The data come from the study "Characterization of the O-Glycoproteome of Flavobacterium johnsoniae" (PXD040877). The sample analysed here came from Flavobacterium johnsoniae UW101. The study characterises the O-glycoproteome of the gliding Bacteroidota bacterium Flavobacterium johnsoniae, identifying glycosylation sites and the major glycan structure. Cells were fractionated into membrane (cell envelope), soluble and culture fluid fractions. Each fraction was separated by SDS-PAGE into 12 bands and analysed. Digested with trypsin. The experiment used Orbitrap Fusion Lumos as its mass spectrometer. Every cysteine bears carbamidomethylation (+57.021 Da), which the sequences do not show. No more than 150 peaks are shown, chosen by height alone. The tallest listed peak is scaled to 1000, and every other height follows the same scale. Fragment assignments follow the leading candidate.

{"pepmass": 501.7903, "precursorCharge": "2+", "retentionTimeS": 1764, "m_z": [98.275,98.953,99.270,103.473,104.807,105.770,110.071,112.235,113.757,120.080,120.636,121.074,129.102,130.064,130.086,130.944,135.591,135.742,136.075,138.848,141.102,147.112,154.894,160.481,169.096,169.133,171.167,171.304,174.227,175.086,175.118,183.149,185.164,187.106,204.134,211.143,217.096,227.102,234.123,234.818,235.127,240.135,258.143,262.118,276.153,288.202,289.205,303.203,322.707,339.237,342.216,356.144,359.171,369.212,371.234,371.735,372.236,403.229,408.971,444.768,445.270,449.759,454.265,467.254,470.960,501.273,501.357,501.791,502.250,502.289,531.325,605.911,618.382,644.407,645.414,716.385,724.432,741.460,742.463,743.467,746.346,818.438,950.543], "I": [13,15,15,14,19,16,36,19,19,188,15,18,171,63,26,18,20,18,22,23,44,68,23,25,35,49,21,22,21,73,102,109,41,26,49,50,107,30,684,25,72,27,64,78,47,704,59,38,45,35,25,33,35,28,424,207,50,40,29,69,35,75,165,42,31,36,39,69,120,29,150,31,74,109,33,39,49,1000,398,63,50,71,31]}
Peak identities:
ion	m/z
y6	741.46
y2	288.20
a2	234.12
y6++	371.23
y6 isotope	742.46
y6++ isotope	371.74
imm F	120.08
int(PLKD)	454.27
y4	531.33
int(PL-CO)	183.15
y5	644.41
y1	175.12
b2	262.12
a2 isotope	235.13
y7++	444.77
parent++	501.79
y6 2nd isotope	743.47
y2 isotope	289.21
y6++ 2nd isotope	372.24
int(PL)	211.14
y6-NH3	724.43
y5++	322.71
y3	403.23
b3	359.17
y7++ isotope	445.27
int(PLK)	339.24
y5 isotope	645.41
parent++ isotope	502.29
Best hit: NFPLKDLR
How sure: confident, 99%
Modifications: none
Precursor mass error: +0.2 ppm
Explained intensity: 70%
Bond coverage: 7 of 7
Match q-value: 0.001
Protein: Probable dual-specificity RNA methyltransferase RlmN (rlmN, A5FJ06)
Position in protein: 238-245
Species: Flavobacterium johnsoniae
Order not fixed by the main ion series: none